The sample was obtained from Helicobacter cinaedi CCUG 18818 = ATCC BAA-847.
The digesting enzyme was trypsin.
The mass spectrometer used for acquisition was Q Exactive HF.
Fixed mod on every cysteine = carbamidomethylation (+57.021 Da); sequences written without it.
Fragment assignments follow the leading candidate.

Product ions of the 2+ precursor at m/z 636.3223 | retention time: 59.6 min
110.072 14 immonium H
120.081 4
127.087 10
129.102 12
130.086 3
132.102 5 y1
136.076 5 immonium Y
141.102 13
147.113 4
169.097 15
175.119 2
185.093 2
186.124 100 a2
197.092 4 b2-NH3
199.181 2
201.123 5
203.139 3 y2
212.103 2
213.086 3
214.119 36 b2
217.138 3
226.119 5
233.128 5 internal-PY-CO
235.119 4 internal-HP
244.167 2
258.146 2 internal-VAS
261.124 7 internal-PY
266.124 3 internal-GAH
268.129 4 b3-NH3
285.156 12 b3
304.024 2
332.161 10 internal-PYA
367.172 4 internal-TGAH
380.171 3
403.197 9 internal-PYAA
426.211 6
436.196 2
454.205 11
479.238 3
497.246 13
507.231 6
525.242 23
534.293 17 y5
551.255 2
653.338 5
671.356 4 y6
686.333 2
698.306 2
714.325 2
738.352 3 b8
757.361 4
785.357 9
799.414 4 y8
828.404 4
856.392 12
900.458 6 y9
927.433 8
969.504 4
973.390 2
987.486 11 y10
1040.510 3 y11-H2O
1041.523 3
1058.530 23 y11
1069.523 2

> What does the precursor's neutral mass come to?
1270.630 Da [(m/z − 1.00728) × 2].

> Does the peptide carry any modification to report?
No reportable modification.

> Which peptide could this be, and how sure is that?
NVASTGAHPYAAL (prob. 99%)

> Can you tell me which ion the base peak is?
m/z 186.124, ion a2, the first 2 residues (NV), charge 1+, minus CO.